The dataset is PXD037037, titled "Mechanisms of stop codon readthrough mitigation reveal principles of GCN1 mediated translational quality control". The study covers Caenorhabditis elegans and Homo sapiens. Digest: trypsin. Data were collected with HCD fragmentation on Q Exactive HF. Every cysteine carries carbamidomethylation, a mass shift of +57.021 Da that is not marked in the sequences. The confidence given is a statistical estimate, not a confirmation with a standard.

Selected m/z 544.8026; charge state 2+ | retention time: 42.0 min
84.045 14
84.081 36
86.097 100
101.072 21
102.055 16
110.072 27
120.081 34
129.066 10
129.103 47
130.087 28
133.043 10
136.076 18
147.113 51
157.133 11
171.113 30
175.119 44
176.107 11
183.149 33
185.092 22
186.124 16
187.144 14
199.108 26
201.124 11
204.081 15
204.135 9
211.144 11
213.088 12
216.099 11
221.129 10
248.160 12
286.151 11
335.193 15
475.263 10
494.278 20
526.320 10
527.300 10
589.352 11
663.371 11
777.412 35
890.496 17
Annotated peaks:
imm. L/I	86.097
y1	147.113
y1-18	129.103
imm. K-17	84.081
y7	777.412
PI-28 internal	183.149
a2	171.113
y1-17	130.087
b2	199.108
imm. Q	101.072
y9^2	494.278
y8	890.496
y3	335.193
imm. Q-17	84.045
y2	248.160
PI internal	211.144
LS internal	201.124
y6	663.371
SQ internal	216.099
Top hit: TPINSQLSTK [99%]
Modifications: none | Formula: C46H81N13O17 | Monoisotopic mass: 1087.5873 Da | Error: +3.0 ppm | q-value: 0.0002 | Source protein: Probable tyrosine-protein phosphatase pir-2 (pir-2, P34442) | Location: 32-41 | Neutral mass: 1087.591 Da | Order not shown by the fragments: S5-L7